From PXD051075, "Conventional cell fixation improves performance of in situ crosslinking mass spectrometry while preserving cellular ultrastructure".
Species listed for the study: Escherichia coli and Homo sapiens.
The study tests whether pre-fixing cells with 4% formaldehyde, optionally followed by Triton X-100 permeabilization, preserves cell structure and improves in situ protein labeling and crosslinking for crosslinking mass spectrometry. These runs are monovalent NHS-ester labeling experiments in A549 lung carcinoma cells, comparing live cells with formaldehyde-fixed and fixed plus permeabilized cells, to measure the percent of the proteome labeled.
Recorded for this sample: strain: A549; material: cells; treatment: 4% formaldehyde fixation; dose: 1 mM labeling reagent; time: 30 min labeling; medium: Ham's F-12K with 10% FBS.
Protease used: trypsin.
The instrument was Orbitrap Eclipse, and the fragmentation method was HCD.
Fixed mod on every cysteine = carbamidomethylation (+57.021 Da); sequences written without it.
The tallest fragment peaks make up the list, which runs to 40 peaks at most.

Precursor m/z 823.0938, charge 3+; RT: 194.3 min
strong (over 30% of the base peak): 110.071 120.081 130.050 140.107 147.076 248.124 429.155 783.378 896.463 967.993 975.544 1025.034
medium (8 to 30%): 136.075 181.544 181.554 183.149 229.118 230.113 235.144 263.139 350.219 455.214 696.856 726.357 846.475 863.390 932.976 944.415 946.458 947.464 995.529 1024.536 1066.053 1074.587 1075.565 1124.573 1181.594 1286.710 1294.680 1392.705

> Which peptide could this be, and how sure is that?
VIHDNFGIVEGLMTTVHAITATQ
Est. probability: 0.99

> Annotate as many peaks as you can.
{"y1 +Q": 147.076, "y2 +T": 248.124, "b3 +VIH": 350.219, "b6 +DNF": 726.357, "b7 +G": 783.378, "b8 +I": 896.463, "b9 +V": 995.529, "b10 +E": 1124.573, "b11 +G": 1181.594, "b12 +L": 1294.680, "b18++": 967.993, "b19++ +I": 1024.536, "y1-NH3": 130.050, "y2-H2O": 230.113, "b20-H2O++": 1066.053, "int VE": 229.118, "imm H": 110.071, "imm F": 120.081, "b19++ 13C": 1025.034}

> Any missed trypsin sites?
Count: 0.

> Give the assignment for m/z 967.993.
m/z 967.993 is identified as b18++, representing the first 18 residues (VIHDNFGIVEGLMTTVHA), charge 2+.

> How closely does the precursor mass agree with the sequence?
m/z (calc) = 823.0932; error = +0.8 ppm.

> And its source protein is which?
Glyceraldehyde-3-phosphate dehydrogenase (GAPDH, P04406, Homo sapiens), residues 163 to 185.